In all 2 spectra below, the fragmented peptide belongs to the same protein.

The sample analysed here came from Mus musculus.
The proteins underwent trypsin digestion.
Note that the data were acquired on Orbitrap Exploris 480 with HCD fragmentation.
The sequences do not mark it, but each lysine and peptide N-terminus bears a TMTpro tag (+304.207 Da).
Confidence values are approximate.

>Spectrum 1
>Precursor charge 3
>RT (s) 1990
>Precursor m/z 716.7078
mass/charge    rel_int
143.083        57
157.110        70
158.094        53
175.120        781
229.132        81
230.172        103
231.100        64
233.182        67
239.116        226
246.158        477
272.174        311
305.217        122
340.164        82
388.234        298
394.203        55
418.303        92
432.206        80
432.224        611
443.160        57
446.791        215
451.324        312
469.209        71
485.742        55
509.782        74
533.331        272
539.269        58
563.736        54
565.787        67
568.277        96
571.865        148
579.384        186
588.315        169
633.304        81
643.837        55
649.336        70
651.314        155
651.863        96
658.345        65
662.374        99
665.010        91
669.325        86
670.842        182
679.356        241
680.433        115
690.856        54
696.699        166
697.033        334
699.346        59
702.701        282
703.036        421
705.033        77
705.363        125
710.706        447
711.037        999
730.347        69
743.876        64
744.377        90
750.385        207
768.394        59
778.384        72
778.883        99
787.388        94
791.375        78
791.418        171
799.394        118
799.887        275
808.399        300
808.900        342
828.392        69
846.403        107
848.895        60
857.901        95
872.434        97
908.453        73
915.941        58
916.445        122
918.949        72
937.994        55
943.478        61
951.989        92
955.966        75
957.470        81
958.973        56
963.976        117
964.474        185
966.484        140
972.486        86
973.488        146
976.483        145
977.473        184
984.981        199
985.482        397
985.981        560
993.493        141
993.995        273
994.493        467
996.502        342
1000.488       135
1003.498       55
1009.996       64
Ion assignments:
175.120 → y1
246.158 → y2
388.234 → y4
588.315 → y6
846.403 → y8
565.787 → y10²⁺
643.837 → y11²⁺
679.356 → y12²⁺
743.876 → y13²⁺
808.399 → y14²⁺
539.269 → y14³⁺
418.303 → b1
533.331 → b2
662.374 → b3
791.418 → b4
509.782 → b6²⁺
651.863 → b8²⁺
951.989 → b14²⁺
157.110 → y1-H2O
158.094 → y1-NH3
229.132 → y2-NH3
699.346 → y7-H2O
828.392 → y8-H2O
985.482 → y9-NH3
670.842 → y12-NH3²⁺
799.394 → y14-H2O²⁺
799.887 → y14-NH3²⁺
872.434 → b12-NH3²⁺
943.478 → b14-NH3²⁺
710.706 → precursor-H2O³⁺
711.037 → precursor-NH3³⁺
305.217 → whole tag
744.377 → y13²⁺ M+1
808.900 → y14²⁺ M+1
Best candidate: LDEEARQREEAEAAAR
Estimated probability: 0.99

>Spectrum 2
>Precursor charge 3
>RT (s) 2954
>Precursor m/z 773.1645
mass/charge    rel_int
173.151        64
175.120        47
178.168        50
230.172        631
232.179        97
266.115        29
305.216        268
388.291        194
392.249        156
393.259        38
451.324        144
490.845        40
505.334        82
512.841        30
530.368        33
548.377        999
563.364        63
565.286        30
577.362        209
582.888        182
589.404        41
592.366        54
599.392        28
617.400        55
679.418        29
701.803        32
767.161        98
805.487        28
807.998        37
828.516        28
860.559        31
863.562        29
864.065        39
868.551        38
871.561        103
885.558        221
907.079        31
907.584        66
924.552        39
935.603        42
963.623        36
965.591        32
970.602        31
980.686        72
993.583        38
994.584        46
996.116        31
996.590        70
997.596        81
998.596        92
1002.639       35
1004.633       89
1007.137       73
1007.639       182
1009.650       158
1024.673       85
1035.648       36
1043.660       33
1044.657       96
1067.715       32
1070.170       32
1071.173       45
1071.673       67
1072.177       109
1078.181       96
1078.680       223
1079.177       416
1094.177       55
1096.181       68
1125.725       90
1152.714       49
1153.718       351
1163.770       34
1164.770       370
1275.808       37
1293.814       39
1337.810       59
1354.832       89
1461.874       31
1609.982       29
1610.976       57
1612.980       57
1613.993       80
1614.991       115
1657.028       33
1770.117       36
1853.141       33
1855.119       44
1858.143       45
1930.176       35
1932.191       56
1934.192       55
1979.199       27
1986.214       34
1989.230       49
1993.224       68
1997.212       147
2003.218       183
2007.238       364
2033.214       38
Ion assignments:
451.324 → y1
548.377 → y2
980.686 → y3
490.845 → y3²⁺
1067.715 → y4
1164.770 → y5
582.888 → y5²⁺
1293.814 → y6
863.562 → y7²⁺
907.079 → y8²⁺
963.623 → y9²⁺
392.249 → b1
505.334 → b2
592.366 → b3
1024.673 → b4
512.841 → b4²⁺
1153.718 → b5
577.362 → b5²⁺
1337.810 → b7
1770.117 → b8
885.558 → b8²⁺
530.368 → y2-H2O
1275.808 → y6-H2O
1007.639 → b4-NH3
1125.725 → a5
767.161 → precursor-H2O³⁺
599.392 → internal-PSK-H2O
617.400 → internal-PSK
305.216 → whole tag
864.065 → y7²⁺ M+1
907.584 → y8²⁺ M+1
Best candidate: SLSKEPSKPK
Estimated probability: 0.99

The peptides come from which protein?
Neurofilament heavy polypeptide (Nefh, P19246).

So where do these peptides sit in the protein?
LDEEARQREEAEAAAR (183-198), SLSKEPSKPK (1050-1059).

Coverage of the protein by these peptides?
2% (26 of 1090 residues).